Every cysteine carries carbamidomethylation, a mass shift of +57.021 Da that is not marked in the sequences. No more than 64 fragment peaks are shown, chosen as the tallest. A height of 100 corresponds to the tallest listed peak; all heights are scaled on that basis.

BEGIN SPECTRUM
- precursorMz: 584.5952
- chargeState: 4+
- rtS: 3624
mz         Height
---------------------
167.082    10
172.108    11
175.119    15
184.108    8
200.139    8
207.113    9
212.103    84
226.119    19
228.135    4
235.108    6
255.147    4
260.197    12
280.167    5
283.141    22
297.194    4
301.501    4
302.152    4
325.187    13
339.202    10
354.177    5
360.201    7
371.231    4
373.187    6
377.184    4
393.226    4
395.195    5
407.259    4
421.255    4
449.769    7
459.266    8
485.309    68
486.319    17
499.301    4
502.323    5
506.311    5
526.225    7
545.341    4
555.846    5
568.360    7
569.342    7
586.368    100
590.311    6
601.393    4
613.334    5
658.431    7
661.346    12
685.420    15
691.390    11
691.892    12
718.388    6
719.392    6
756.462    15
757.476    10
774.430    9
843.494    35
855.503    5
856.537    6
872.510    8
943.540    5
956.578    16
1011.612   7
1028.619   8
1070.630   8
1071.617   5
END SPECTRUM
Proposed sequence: RKAPGFALLGVPGQAGDVVLELK (0.90)
Modified residues: none
Chemical formula: C107H179N29O29
Precursor error: +4.0 ppm
Share of listed intensity explained: 12%
From protein: GTPase Obg (obgE, A0ABY6I544)
Protein positions: 135-157
Protein's organism: Streptomyces peucetius
What each peak is: [(260.197, "y2"), (691.892, "y14++ M+1"), (691.390, "y14++"), (872.510, "y8"), (1011.612, "b10"), (943.540, "y9"), (555.846, "b11++"), (502.323, "y4"), (1071.617, "y10"), (506.311, "b10++"), (613.334, "y12++"), (601.393, "y5"), (371.231, "y3-H2O"), (421.255, "b8++")]

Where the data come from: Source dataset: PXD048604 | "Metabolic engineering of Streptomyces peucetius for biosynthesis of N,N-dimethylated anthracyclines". This one is from Streptomyces peucetius subsp. caesius. Enzyme used for proteolysis: trypsin. MS instrument: Q Exactive HF | fragmentation: HCD.